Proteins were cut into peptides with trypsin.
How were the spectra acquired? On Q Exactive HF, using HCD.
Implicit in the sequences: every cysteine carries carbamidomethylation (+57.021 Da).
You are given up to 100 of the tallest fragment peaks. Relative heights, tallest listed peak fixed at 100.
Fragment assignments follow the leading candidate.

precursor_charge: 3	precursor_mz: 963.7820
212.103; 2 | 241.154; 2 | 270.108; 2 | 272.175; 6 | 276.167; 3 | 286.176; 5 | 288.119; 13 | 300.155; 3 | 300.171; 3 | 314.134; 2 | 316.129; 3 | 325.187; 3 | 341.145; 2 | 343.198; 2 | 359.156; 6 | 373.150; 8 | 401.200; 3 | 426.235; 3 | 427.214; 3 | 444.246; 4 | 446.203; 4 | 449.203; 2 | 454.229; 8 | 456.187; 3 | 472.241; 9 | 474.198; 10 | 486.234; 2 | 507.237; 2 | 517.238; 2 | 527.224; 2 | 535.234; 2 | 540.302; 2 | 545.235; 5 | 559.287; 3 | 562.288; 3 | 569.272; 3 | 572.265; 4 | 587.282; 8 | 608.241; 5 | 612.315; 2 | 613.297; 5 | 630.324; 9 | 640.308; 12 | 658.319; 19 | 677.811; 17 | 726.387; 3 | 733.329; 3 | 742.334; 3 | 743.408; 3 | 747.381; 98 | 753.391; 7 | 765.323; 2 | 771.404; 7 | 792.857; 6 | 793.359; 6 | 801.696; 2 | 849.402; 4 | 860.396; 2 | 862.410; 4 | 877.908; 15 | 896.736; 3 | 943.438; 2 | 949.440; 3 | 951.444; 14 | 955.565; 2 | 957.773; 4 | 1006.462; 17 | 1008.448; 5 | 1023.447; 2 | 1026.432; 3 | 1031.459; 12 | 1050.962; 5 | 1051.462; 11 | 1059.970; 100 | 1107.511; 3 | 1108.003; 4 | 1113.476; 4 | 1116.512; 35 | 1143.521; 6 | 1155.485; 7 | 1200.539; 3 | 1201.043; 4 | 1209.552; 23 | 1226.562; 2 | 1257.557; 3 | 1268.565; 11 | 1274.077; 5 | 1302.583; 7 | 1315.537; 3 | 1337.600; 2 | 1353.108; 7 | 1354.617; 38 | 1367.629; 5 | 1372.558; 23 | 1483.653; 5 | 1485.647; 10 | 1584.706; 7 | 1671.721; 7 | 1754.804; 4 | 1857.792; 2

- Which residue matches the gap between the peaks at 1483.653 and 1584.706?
  The match is threonine (T): gap 101.053, residue mass 101.048.

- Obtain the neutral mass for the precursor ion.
  2888.324 Da [(m/z − 1.00728) × 3].

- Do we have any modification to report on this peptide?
  Modifications to report: none.

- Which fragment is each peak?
  212.103 [internal PN] | 270.108 [internal DPG] | 272.175 [internal WI-CO] | 276.167 [y2] | 286.176 [b3] | 288.119 [internal TGE] | 300.171 [internal WI] | 316.129 [internal EW] | 325.187 [b4-H2O] | 341.145 [internal EPN] | 343.198 [b4] | 359.156 [internal ATGE] | 373.150 [internal GEW] | 401.200 [internal GLTE] | 444.246 [a5] | 454.229 [b5-H2O] | 472.241 [b5] | 474.198 [internal TGEW] | 486.234 [internal GEWI] | 572.265 [y11++] | 608.241 [internal PNHGSD] | 630.324 [a6] | 640.308 [b6-H2O] | 658.319 [b6] | 677.811 [y13++] | 733.329 [y14-H2O++] | 742.334 [y14++] | 743.408 [a7] | 747.381 [y7] | 753.391 [b7-H2O] | 771.404 [b7] | 792.857 [y15++] | 793.359 [y15++ isotope] | 849.402 [y16++] | 862.410 [y8] | 877.908 [y17++] | 949.440 [y9] | 951.444 [y18++] | 957.773 [parent-H2O+++] | 1006.462 [y10] | 1031.459 [y19++] | 1050.962 [y20-H2O++] | 1051.462 [y20-NH3++] | 1059.970 [y20++] | 1107.511 [y21-H2O++] | 1108.003 [y21-NH3++] | 1116.512 [y21++] | 1143.521 [y11] | 1200.539 [y22-H2O++] | 1201.043 [y22-NH3++] | 1209.552 [y22++] | 1257.557 [y12] | 1274.077 [y23++] | 1302.583 [y24++] | 1337.600 [y13-NH3] | 1353.108 [y25++] | 1354.617 [y13] | 1483.653 [y14] | 1584.706 [y15] | 1754.804 [y17]

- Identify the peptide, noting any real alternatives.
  {"LATGEWIGCFGLTEPNHGSDPGSMVTR": "almost certain"}